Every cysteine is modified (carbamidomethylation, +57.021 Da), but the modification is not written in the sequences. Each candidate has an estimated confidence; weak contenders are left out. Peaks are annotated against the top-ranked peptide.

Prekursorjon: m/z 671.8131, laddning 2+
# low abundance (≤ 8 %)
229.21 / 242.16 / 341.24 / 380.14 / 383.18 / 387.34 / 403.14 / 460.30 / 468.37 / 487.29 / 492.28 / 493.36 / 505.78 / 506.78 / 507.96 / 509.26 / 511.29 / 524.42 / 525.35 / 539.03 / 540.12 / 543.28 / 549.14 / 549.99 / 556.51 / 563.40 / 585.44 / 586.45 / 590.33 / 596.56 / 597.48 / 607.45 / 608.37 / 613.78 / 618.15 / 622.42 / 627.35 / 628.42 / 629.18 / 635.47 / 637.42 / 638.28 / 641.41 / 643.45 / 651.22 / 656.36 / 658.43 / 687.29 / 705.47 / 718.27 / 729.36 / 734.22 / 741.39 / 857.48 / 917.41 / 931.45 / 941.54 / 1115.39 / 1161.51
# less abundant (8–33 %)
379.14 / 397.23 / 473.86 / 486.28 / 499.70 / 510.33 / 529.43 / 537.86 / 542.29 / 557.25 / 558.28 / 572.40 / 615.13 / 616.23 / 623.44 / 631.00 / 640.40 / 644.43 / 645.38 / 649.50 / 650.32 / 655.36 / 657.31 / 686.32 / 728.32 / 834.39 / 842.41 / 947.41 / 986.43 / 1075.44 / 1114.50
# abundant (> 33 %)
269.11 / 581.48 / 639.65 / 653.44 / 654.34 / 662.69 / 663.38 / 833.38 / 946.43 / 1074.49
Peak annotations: 269.11: y2, 397.23: y3, 510.33: y4, 657.31: y5, 728.32: y6, 986.43: y8, 1114.50: y9, 229.21: b2, 486.28: b4, 686.32: b6, 833.38: b7, 946.43: b8, 473.86: b8++, 1074.49: b9, 537.86: b9++, 1161.51: b10, 581.48: b10++, 379.14: y3-H2O, 492.28: y4-H2O, 662.69: precursor-H2O++, 487.29: b4 isotope, 511.29: y4 isotope, 687.29: b6 isotope, 729.36: y6 isotope, 834.39: b7 isotope, 947.41: b8 isotope, 1075.44: b9 isotope, 1115.39: y9 isotope
Top hit: VEKEEAM(ox)IQSY (99%)
Chemical formula: C57H91N13O22S
Monoisotopic mass: 1341.6122 Da
Precursor mass error: -0.4 ppm
Backbone bonds with an ion: 9 of 10
Termini: one end was not made by the enzyme
Residues the ladder does not order: V1-E2

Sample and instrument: Sample conditions: run type: standard; material: synthetic tryptic peptide pool. Mass spectrometer: Orbitrap Fusion ETD. Fragmentation method: CID. Fragment masses are of low resolution, good to about 0.5 m/z. These are synthetic peptides, not a digest.